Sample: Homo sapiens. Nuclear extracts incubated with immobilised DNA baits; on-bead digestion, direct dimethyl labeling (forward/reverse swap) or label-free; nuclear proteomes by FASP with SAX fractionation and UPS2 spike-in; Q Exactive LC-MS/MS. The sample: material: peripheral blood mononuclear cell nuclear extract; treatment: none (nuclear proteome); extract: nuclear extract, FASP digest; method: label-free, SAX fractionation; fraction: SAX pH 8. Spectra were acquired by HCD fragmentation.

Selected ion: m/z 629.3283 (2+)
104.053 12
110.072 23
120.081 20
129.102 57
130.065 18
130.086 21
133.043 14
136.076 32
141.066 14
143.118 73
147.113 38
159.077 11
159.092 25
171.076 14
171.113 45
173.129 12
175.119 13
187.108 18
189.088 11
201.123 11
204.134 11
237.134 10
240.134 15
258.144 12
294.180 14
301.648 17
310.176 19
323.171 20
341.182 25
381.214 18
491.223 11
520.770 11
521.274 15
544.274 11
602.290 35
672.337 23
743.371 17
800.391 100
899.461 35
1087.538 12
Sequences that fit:
1) GLSTVGAGAYAYK (secure, 99%)
Elemental formula: C57H88N14O18
Matched intensity: 66%
Backbone bonds with an ion: 10 of 12
Order not fixed by the main ion series: G1-L2, G8-A9
Annotation: 129.102 y1-H2O, 130.086 y1-NH3, 136.076 Imm-Y, 143.118 a2, 147.113 y1, 171.076 internal ST-H2O, 171.113 b2, 173.129 internal LS-CO, 189.088 internal ST, 201.123 internal LS, 240.134 b3-H2O, 258.144 b3, 310.176 y2, 341.182 b4-H2O, 381.214 y3, 544.274 y4, 672.337 y6, 743.371 y7, 800.391 y8, 899.461 y9, 1087.538 y11